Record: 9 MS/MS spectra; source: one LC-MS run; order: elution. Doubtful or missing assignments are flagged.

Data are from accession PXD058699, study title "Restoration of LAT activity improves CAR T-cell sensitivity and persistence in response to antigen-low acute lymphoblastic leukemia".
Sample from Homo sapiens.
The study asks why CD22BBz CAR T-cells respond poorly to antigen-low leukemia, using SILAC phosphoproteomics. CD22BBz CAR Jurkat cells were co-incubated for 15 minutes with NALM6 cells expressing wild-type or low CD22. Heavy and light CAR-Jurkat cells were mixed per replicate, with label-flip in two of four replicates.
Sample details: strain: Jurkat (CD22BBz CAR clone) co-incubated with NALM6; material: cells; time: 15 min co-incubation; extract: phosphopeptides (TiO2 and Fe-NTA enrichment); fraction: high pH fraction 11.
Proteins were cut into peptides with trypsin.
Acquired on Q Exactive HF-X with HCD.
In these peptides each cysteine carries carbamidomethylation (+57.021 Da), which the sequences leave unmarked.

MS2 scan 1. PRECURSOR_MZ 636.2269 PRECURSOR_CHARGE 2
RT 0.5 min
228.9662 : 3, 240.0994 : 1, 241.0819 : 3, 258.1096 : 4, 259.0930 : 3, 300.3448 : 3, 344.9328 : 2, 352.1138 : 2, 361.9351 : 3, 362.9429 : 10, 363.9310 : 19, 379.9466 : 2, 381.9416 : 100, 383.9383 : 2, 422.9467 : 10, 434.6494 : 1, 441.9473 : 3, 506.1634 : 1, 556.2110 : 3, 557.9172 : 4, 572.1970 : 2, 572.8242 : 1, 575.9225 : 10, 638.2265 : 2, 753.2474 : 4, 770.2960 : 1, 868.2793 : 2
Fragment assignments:
638.23,b6
753.25,b7
868.28,b8
258.11,y2-H2O
259.09,y2-NH3
506.16,b5-H2O
770.30,b8-H3PO4
Suggested sequence: TPS(ph)ASNDDQQE
How sure: speculative, 35%
Could also be: T(ph)PSASNDDQQE, speculative, 35%; TPSAS(ph)NDDQQE, speculative, 20%
Same sequence; the site is what is uncertain.

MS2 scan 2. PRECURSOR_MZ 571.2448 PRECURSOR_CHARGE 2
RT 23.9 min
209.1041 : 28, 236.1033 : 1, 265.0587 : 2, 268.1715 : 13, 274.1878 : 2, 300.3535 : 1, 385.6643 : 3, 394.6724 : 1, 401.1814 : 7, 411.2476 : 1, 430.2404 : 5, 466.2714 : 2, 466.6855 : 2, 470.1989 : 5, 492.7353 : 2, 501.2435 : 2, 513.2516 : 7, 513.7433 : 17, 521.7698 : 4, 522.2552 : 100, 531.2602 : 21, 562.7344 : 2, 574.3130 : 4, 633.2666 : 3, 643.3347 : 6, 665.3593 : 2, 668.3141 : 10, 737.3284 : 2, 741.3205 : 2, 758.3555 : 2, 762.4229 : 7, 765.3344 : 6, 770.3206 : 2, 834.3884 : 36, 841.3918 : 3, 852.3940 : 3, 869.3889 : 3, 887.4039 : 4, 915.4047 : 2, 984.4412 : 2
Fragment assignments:
274.19,y2
411.25,y3
574.31,y4
741.32,y5
401.18,b3
643.33,y5-H3PO4
758.36,y6-H3PO4
887.40,y7-H3PO4
470.20,b4-H3PO4
633.27,b5-H3PO4
770.32,b6-H3PO4
385.66,b6-H3PO4++
869.39,b7-H3PO4
522.26,p-H3PO4++
562.73,p-NH3++
Suggested sequence: REDS(ph)YHVR
How sure: firm, 99%
Modified residues: phosphorylation on S4 | Chemical formula: C44H69N16O18P | Cleavages seen: 4 of 7 | Order taken from the database: R1-D3, V7-R8

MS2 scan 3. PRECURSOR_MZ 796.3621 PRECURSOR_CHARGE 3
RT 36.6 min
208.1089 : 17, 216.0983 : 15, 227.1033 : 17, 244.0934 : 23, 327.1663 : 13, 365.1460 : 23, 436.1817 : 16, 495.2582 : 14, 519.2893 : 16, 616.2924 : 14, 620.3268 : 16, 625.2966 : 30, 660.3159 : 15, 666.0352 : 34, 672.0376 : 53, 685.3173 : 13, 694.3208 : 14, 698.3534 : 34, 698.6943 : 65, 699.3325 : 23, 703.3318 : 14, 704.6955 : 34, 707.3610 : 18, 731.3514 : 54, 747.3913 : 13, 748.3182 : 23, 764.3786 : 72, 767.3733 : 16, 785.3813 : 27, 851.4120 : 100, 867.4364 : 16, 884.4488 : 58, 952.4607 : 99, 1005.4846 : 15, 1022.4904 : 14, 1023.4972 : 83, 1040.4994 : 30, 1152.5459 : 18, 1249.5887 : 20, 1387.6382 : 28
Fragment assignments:
620.33,y6
707.36,y7
764.38,y8
851.41,y9
952.46,y10
1023.50,y11
1152.55,y12
1249.59,y13
625.30,y13++
244.09,b2
698.35,b6
785.38,b7
884.45,b8
1005.48,y11-H2O
616.29,y13-H2O++
703.33,y15-H3PO4++
767.37,b7-H2O
1040.50,b10-H3PO4
216.10,a2
227.10,internal PE
327.17,internal PTQ
Suggested sequence: NEKPTQSVSS(ph)PEATSGSTGSVEK
How sure: good, 85%
Could also be: NEKPTQSVS(ph)SPEATSGSTGSVEK, speculative, 15%
Same sequence; the site is what is uncertain.
Modified residues: phosphorylation on S10 | Chemical formula: C93H156N27O44P | Cleavages seen: 12 of 22 | Order taken from the database: N1-E2, K3-Q6, S9-S10, T18-K23

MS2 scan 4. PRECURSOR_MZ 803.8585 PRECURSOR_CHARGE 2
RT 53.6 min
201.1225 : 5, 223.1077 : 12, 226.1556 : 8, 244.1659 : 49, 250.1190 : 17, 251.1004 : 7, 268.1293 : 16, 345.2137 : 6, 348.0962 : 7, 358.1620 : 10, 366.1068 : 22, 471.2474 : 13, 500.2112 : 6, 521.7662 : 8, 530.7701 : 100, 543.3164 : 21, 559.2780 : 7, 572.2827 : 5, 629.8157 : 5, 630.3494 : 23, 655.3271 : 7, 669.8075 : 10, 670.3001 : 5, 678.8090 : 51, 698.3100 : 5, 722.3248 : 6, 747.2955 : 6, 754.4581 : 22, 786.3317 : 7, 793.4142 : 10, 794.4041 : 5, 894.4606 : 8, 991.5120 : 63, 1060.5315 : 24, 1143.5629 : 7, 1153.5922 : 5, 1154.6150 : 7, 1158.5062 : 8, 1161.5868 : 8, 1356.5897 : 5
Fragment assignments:
244.17,y2
345.21,y3
543.32,y5
630.35,y6
793.41,y7
894.46,y8
991.51,y9
1158.51,y10
1356.59,y12
678.81,y12++
722.32,y13++
251.10,b2
226.16,y2-H2O
1060.53,y10-H3PO4
530.77,y10-H3PO4++
1161.59,y11-H3PO4
629.82,y12-H3PO4++
669.81,y12-H2O++
670.30,y12-NH3++
223.11,a2
348.10,internal PTS(ph)-H2O
366.11,internal PTS(ph)
Suggested sequence: YSPTS(ph)PTYSPTTPK
How sure: firm, 99%
Modified residues: phosphorylation on S5 | Chemical formula: C69H104N15O27P | Cleavages seen: 10 of 13 | Order taken from the database: P3-T4, P10-T11, P13-K14

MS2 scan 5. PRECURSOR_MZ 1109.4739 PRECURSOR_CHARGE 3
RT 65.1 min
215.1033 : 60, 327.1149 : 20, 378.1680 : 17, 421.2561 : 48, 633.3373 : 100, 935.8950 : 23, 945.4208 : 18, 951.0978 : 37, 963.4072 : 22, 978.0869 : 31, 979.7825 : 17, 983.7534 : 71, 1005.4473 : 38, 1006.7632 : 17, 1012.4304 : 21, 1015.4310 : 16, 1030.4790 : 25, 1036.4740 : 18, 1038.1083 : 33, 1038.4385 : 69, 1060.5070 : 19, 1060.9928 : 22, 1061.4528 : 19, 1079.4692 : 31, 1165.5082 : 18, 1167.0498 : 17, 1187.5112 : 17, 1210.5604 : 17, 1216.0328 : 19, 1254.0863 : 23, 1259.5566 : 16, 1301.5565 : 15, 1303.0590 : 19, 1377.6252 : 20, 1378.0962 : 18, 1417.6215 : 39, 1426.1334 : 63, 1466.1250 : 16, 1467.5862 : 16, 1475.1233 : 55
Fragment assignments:
421.26,y3
633.34,y5
1015.43,y8
1187.51,y10
1301.56,y11
935.90,y17++
1079.47,y20++
1165.51,y22++
1216.03,y23++
1259.56,y24++
1303.06,y25++
1475.12,y28++
983.75,y28+++
1038.11,y29+++
215.10,b2
378.17,b3
1030.48,y20-H3PO4++
1167.05,y23-H3PO4++
1210.56,y24-H3PO4++
1254.09,y25-H3PO4++
1377.63,y27-H3PO4++
1426.13,y28-H3PO4++
1466.13,y28-H2O++
1061.45,b21-H2O++
1038.44,y29+++ isotope
Suggested sequence: DVYPSCSSTTASTVGNSSSHNTASQS(ph)PDFVR
How sure: fair, 75%
Could also be: DVYPSCSSTTASTVGNSSSHNTAS(ph)QSPDFVR, speculative, 15%
Same sequence; the site is what is uncertain.

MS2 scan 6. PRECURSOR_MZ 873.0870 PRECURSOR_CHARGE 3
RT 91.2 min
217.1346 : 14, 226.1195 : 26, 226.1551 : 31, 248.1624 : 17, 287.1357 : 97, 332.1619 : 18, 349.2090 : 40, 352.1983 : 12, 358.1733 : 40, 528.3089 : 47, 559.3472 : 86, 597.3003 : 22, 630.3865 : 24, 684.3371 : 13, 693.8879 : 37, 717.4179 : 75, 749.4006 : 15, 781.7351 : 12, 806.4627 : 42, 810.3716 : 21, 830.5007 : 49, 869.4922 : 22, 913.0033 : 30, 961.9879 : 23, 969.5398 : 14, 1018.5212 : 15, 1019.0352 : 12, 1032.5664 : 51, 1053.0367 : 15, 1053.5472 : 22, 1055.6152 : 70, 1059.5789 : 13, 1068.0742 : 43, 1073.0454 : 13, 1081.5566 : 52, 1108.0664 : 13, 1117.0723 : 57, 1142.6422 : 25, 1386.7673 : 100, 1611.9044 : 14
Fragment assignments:
248.16,y2
349.21,y3
559.35,y5
630.39,y6
717.42,y7
830.50,y8
1055.62,y10
528.31,y10++
1142.64,y11
1386.77,y13
693.89,y13++
1611.90,y15
806.46,y15++
961.99,y18++
1018.52,y19++
287.14,b3
358.17,b4
869.49,y17-H3PO4++
913.00,y18-H3PO4++
969.54,y19-H3PO4++
1053.04,y20-H3PO4++
1081.56,y21-H3PO4++
1117.07,y22-H3PO4++
597.30,b7-H3PO4
684.34,b8-H3PO4
226.12,internal PQ
226.16,internal PK
332.16,internal PFS
1053.55,y20-H3PO4++ isotope
Suggested sequence: TGQAGS(ph)LSGS(ph)PKPFSPQLSAPITTK
How sure: firm, 98%
Modified residues: phosphorylation on S6 and phosphorylation on S10 | Chemical formula: C108H179N29O42P2 | Cleavages seen: 14 of 24 | Order taken from the database: T1-Q3, G5-S6, S8-S10, P11-K12, P13-F14, P16-Q17, P21-I22, T24-K25

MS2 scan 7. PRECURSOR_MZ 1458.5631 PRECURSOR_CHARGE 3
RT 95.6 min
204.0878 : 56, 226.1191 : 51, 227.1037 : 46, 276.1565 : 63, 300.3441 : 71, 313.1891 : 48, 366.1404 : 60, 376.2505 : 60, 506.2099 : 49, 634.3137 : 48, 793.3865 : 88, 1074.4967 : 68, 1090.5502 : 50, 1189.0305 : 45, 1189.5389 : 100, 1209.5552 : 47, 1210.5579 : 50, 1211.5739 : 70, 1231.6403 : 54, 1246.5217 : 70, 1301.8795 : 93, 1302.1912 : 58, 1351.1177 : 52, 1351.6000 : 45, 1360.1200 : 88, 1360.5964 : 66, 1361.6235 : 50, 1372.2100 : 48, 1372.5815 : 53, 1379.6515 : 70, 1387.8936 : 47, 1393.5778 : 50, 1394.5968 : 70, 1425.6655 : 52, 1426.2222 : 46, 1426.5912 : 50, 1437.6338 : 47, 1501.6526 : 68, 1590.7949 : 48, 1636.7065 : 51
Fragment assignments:
276.16,y2
506.21,y4
634.31,y5
1189.03,y20++
1246.52,y21++
1351.12,y23-NH3++
1501.65,y26-NH3++
1189.54,y20++ isotope
Suggested sequence: M(ox)ES(ph)EGGADDS(ph)AEEGDLLDDDDNEDRGDDQLELIKDDEK
How sure: tentative, 60%
Could also be: another sequence or form, tentative, 40%

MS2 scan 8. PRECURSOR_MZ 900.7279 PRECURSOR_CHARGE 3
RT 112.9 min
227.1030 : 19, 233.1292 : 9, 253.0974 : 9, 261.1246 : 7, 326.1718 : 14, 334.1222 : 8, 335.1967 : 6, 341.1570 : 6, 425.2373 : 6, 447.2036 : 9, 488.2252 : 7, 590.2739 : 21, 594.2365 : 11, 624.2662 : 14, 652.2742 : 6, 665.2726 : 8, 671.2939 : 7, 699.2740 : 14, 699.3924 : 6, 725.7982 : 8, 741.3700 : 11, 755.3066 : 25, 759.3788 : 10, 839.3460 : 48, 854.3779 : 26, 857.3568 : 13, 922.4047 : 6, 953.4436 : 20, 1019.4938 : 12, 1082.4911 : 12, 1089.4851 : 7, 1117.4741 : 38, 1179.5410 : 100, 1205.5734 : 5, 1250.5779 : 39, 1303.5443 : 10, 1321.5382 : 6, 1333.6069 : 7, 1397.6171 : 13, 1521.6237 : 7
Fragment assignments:
335.20,y3
624.27,y5
755.31,y6
854.38,y7
953.44,y8
1082.49,y9
1179.54,y10
590.27,y10++
1250.58,y11
1397.62,y12
922.40,y15++
857.36,b7
1117.47,b9
1303.54,b10
652.27,b10++
725.80,b11++
1521.62,b12
1333.61,y12-CH4SO
341.16,b3-H3PO4
488.23,b4-H3PO4
759.38,b7-H3PO4
839.35,b7-H2O
1019.49,b9-H3PO4
1205.57,b10-H3PO4
1089.49,a9
227.10,internal PE
233.13,internal PY-CO
261.12,internal PY
326.17,internal PEV
334.12,internal WM(ox)
425.24,internal PEVV
447.20,internal PYW
594.24,internal PYWM(ox)
665.27,internal PYWM(ox)A
Suggested sequence: RDS(ph)FIGTPYWM(ox)APEVVMCETSK
How sure: good, 95%
Modified residues: phosphorylation on S3 and oxidation on M11 | Chemical formula: C115H175N28O39PS3 | Cleavages seen: 11 of 21 | Order taken from the database: R1-T7, P8-Y9, C18-E19, T20-K22

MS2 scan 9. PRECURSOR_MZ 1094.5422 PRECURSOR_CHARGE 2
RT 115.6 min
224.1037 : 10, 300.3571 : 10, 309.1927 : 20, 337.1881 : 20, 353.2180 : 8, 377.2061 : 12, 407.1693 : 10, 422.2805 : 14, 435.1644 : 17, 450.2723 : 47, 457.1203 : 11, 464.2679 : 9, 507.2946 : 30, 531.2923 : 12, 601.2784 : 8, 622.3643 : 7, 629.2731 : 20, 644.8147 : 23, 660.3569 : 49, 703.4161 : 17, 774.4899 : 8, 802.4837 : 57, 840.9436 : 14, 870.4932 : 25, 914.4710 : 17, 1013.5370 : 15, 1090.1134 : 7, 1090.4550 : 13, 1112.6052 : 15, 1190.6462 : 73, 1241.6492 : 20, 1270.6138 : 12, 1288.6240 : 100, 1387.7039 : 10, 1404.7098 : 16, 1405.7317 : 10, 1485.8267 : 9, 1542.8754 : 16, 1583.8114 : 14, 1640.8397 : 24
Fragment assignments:
377.21,y3
660.36,y6
870.49,y8
1288.62,y12
644.81,y12++
1387.70,y13
1583.81,y15
1640.84,y16
435.16,b4
1190.65,y12-H3PO4
1270.61,y12-H2O
1485.83,y15-H3PO4
1542.88,y16-H3PO4
224.10,b3-H3PO4
337.19,b4-H3PO4
450.27,b5-H3PO4
507.29,b6-H3PO4
703.42,b8-H3PO4
802.48,b9-H3PO4
407.17,a4
353.22,internal GPVV
629.27,internal PGPS(ph)PI
Suggested sequence: GS(ph)PLLGPVVPGPS(ph)PIPSVTEK
How sure: good, 90%
Modified residues: phosphorylation on S2 and phosphorylation on S13 | Chemical formula: C93H156N22O34P2 | Cleavages seen: 8 of 20 | Order taken from the database: G1-L4, P7-V8, P10-S13, P14-I15, P16-V18, T19-K21